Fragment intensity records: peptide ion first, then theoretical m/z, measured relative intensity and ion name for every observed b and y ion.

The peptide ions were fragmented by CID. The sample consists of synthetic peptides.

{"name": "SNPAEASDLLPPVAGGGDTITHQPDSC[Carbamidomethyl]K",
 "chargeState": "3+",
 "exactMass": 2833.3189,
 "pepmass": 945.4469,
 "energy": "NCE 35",
 "ions": [[499.21, 1, "b5"], [570.25, 2, "b6"], [736.83, 1, "y14²⁺"], [772.31, 4, "b8"], [870.40, 3, "y17²⁺"], [885.39, 7, "b9"], [918.93, 100, "y18²⁺"], [975.47, 27, "y19²⁺"], [998.48, 17, "b10"], [1032.01, 13, "y20²⁺"], [1089.53, 11, "y21²⁺"], [1133.04, 17, "y22²⁺"], [1168.56, 14, "y23²⁺"], [1233.08, 3, "y24²⁺"], [1268.60, 2, "y25²⁺"]]}

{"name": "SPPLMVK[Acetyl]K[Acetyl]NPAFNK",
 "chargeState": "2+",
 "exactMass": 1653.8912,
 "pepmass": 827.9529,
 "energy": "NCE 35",
 "ions": [[261.16, 13, "y2"], [282.14, 3, "b3"], [395.23, 15, "b4"], [408.22, 28, "y3"], [430.73, 4, "y7²⁺"], [479.26, 7, "y4"], [526.27, 26, "b5"], [540.30, 2, "b9²⁺"], [565.32, 1, "y9²⁺"], [576.31, 90, "y5"], [588.83, 3, "b10²⁺"], [624.34, 4, "b11²⁺"], [625.34, 48, "b6"], [630.84, 4, "y10²⁺"], [690.36, 96, "y6"], [697.88, 2, "b12²⁺"], [735.91, 100, "y12²⁺"], [754.90, 2, "b13²⁺"], [784.44, 41, "y13²⁺"], [795.44, 52, "b7"], [860.46, 76, "y7"], [965.55, 83, "b8"], [1030.57, 96, "y8"], [1079.59, 70, "b9"], [1129.64, 74, "y9"], [1176.64, 6, "b10"], [1247.68, 39, "b11"], [1260.68, 49, "y10"], [1373.76, 9, "y11"], [1394.75, 47, "b12"], [1470.81, 44, "y12"], [1508.79, 14, "b13"]]}

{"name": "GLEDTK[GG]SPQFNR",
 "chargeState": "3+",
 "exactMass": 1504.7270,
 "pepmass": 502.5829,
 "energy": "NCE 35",
 "ions": [[171.11, 10, "b2"], [175.12, 1, "y1"], [282.65, 2, "y4²⁺"], [289.16, 2, "y2"], [300.16, 4, "b3"], [331.17, 47, "y5²⁺"], [374.69, 42, "y6²⁺"], [379.69, 2, "b6²⁺"], [415.18, 4, "b4"], [423.20, 4, "b7²⁺"], [436.23, 13, "y3"], [471.73, 5, "b8²⁺"], [495.76, 8, "y7²⁺"], [516.23, 5, "b5"], [535.76, 4, "b9²⁺"], [546.28, 12, "y8²⁺"], [564.29, 4, "y4"], [603.80, 23, "y9²⁺"], [609.29, 1, "b10²⁺"], [661.34, 14, "y5"], [666.31, 1, "b11²⁺"], [668.32, 100, "y10²⁺"], [748.37, 4, "y6"], [758.37, 13, "b6"], [845.40, 11, "b7"]]}

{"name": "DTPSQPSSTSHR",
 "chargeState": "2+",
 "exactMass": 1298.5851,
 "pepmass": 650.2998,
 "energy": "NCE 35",
 "ions": [[217.08, 2, "b2"], [399.21, 2, "y3"], [401.17, 1, "b4"], [450.22, 2, "y8²⁺"], [493.74, 5, "y9²⁺"], [529.23, 6, "b5"], [542.26, 100, "y10²⁺"], [587.29, 2, "y5"], [592.79, 48, "y11²⁺"], [674.32, 1, "y6"], [771.37, 66, "y7"], [899.43, 4, "y8"], [986.47, 2, "y9"], [1083.52, 5, "y10"]]}

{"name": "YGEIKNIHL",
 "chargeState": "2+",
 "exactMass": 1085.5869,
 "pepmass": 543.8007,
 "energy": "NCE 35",
 "ions": [[221.09, 11, "b2"], [269.16, 13, "y2"], [350.13, 22, "b3"], [369.24, 3, "y6²⁺"], [382.24, 3, "y3"], [433.76, 5, "y7²⁺"], [462.27, 20, "y8²⁺"], [463.22, 10, "b4"], [478.25, 100, "b8²⁺"], [496.29, 11, "y4"], [591.31, 2, "b5"], [624.38, 22, "y5"], [705.36, 2, "b6"], [737.47, 19, "y6"], [818.44, 23, "b7"], [866.51, 3, "y7"], [923.53, 4, "y8"], [955.50, 3, "b8"]]}